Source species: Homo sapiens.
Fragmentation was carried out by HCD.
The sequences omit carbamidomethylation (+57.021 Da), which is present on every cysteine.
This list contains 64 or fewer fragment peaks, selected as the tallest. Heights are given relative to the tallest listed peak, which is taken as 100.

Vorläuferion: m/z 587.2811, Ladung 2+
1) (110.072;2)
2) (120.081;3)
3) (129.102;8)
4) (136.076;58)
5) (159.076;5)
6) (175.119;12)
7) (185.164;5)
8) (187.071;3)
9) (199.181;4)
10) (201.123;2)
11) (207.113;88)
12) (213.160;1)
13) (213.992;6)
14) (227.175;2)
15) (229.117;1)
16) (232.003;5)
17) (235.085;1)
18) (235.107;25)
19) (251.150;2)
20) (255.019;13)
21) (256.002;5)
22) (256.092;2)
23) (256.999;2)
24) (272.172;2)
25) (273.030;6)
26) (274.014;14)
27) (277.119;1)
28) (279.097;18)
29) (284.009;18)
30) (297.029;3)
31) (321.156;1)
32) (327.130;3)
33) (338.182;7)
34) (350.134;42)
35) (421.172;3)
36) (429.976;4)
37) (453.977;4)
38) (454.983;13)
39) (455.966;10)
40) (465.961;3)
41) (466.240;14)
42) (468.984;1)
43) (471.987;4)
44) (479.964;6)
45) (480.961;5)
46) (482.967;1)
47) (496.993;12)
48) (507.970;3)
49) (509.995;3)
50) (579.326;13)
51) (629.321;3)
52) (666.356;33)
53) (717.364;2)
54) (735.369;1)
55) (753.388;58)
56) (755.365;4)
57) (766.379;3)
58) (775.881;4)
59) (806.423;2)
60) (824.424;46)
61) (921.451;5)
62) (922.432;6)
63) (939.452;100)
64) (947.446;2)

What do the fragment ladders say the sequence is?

With a charge of 2+, the precursor at m/z 587.2811 amounts to 1172.548 Da as a neutral molecule.

y ladder, starting at 19.018 for water plus a proton, read from the C-terminus:
y1 175.119: +156.101 = R
y2 338.182: +163.063 = Y
y3 466.240: +128.058 = Q
y4 579.326: +113.086 = L/I
y5 666.356: +87.030 = S
y6 753.388: +87.032 = S
y7 824.424: +71.036 = A
y8 939.452: +115.028 = D
The last y ion falls 234.10 short of MH+, which corresponds to possibly A + Y, or F + S, or H + P

b ladder (N-terminus first), start = proton (1.007):
b2 235.107: +234.100 = possibly A + Y, or F + S, or H + P
b3 350.134: +115.027 = D
b4 421.172: +71.038 = A

From these steps alone: [234.100 Da]DASSLQYR. L stands for leucine or isoleucine, which have the same mass.

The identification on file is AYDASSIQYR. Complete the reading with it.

AY accounts for the 234.100 gap (calc. 234.100).
Its calculated mass is 1172.546 Da, and the precursor gives 1172.548.

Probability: 99%
Annotation: immonium Y = 136.076, internal-AS = 159.076, y1 = 175.119, internal-DA = 187.071, internal-SI = 201.123, a2 = 207.113, b2 = 235.107, internal-YD = 279.097, y2-NH3 = 321.156, y2 = 338.182, b3 = 350.134, b4 = 421.172, y3 = 466.240, y4 = 579.326, y5 = 666.356, y6 = 753.388, y7 = 824.424, y8-NH3 = 922.432, y8 = 939.452